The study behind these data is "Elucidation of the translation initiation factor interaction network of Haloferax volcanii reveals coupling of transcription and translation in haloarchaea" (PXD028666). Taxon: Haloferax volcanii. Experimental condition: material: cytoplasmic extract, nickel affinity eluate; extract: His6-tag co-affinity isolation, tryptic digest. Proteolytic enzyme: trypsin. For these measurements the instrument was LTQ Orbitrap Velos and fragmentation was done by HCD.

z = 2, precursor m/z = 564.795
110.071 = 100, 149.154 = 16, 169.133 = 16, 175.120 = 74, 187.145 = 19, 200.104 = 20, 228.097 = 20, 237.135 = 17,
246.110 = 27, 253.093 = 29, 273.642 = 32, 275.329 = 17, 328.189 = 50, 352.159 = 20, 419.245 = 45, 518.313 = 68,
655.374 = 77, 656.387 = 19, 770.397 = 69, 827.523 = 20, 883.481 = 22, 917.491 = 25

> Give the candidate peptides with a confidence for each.
SGTLDHVMIR [near certain]

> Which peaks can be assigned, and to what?
  175.120 y(1) +R
  419.245 y(3) +MI
  518.313 y(4) +V
  655.374 y(5) +H
  328.189 y(5)++
  770.397 y(6) +D
  883.481 y(7) +L
  246.110 b(3) +SGT
  228.097 b(3)-H2O
  237.135 int. HV
  253.093 int. DH
  110.071 imm(H)

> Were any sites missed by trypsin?
Missed sites: 0.

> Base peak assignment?
The ion imm(H) gives the peak at m/z 110.071; it corresponds to the immonium ion of histidine.